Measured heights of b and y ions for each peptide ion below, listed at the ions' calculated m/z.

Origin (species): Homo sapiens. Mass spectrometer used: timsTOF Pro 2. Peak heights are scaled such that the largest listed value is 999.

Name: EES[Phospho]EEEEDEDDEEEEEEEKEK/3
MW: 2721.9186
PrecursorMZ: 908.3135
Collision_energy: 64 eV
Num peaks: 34
259.092 660 b2
276.155 706 y2
404.250 586 y3
426.091 513 b3
460.714 788 y7^2
533.293 999 y4
555.133 449 b4
589.757 568 y9^2
654.278 82 y10^2
662.336 422 y5
684.176 376 b5
711.791 669 y11^2
769.305 422 y12^2
791.378 486 y6
813.219 467 b6
833.826 770 y13^2
891.340 962 y14^2
920.421 522 y7
955.861 477 y15^2
1020.382 192 y16^2
1049.463 550 y8
1057.288 238 b8
1084.903 623 y17^2
1149.425 238 y18^2
1178.506 467 y9
1224.392 550 b19^2
1307.548 229 y10
1416.385 293 b11
1422.575 348 y11
1537.602 192 y12
1545.427 82 b12
1666.645 504 y13
1781.672 165 y14
1910.714 174 y15

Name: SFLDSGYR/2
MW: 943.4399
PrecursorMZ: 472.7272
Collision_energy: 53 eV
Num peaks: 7
175.119 318 y1
235.108 310 b2
338.182 172 y2
395.204 430 y3
482.236 576 y4
597.263 228 y5
710.347 999 y6

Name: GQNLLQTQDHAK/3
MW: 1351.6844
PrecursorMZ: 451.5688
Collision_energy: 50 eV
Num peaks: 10
186.087 586 b2
218.150 735 y2
300.130 678 b3
350.175 999 y6^2
355.209 539 y3
470.236 758 y4
568.278 310 b10^2
598.294 586 y5
699.342 436 y6
827.401 666 y7

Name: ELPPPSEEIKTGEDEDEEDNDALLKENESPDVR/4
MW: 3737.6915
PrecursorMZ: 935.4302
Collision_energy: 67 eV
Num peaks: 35
195.111 214 y3^2
243.134 635 b2
274.187 999 y2
389.214 264 y3
486.267 321 y4
534.292 542 b5
537.265 571 y9^2
573.299 392 y5
593.807 557 y10^2
611.322 264 b11^2
650.349 542 y11^2
685.867 400 y12^2
702.342 428 y6
704.354 285 b13^2
743.381 414 y13^2
750.367 514 b7
800.402 507 y14^2
816.385 442 y7
883.902 599 b16^2
922.437 485 y16^2
945.427 892 y8
948.423 635 b17^2
986.958 307 y17^2
992.494 243 b9
1044.472 64 y18^2
1073.522 400 y9
1108.993 357 y19^2
1166.507 350 y20^2
1186.606 185 y10
1259.539 378 y22^2
1299.690 285 y11
1310.062 400 y23^2
1370.727 271 y12
1519.186 71 b27^2
1651.737 128 y29^2

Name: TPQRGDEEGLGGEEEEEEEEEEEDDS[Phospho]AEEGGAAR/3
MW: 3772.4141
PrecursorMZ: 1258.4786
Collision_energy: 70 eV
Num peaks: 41
246.156 613 y2
327.166 277 b3
374.215 267 y4
431.236 781 y5
483.267 583 b4
485.715 999 b9^2
540.289 356 b5
560.279 643 y6
599.278 554 b12^2
655.316 406 b6
663.800 643 b13^2
689.321 950 y7
728.321 514 b14^2
760.358 247 y8
784.358 772 b7
792.842 544 b15^2
837.294 772 y15^2
857.364 860 b16^2
901.815 930 y16^2
913.401 623 b8
927.357 633 y9
970.422 346 b9
1050.927 613 b19^2
1083.506 297 b10
1095.379 831 y19^2
1140.528 228 b11
1157.411 415 y11
1179.970 574 b21^2
1197.549 653 b12
1244.491 554 b22^2
1326.592 673 b13
1366.526 514 b24^2
1415.496 317 y13
1455.635 99 b14
1544.538 445 y14
1584.677 425 b15
1617.573 208 y29^2
1673.581 910 y15
1713.720 188 b16
1842.762 228 b17
1931.666 257 y17

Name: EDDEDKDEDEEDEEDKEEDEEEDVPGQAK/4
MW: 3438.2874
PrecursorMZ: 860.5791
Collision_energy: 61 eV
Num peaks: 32
218.150 357 y2
245.077 523 b2
250.645 563 y5^2
360.104 824 b3
403.230 507 y4
424.151 793 b7^2
489.146 491 b4
500.283 999 y5
599.351 516 y6
604.173 706 b5
714.378 523 y7
732.268 587 b6
732.742 706 b12^2
843.421 380 y8
847.295 293 b7
972.463 71 y9
976.338 325 b8
988.416 674 y17^2
1091.365 404 b9
1112.388 500 b18^2
1169.902 595 b19^2
1216.533 119 y11
1220.407 357 b10
1234.423 777 b20^2
1298.944 293 b21^2
1349.450 71 b11
1363.466 341 b22^2
1420.979 174 b23^2
1464.477 293 b12
1470.513 349 b24^2
1593.519 71 b13
1837.589 190 b15

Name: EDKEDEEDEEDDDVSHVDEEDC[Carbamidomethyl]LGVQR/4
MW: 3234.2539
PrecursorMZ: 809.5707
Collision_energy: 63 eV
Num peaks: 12
303.178 940 y2
459.267 558 y4
502.214 602 b4
572.352 793 y5
728.828 999 y12^2
732.382 338 y6
847.409 132 y7
875.326 132 b7
990.353 353 b8
1008.377 632 b17^2
1105.494 573 y9
1543.681 132 y13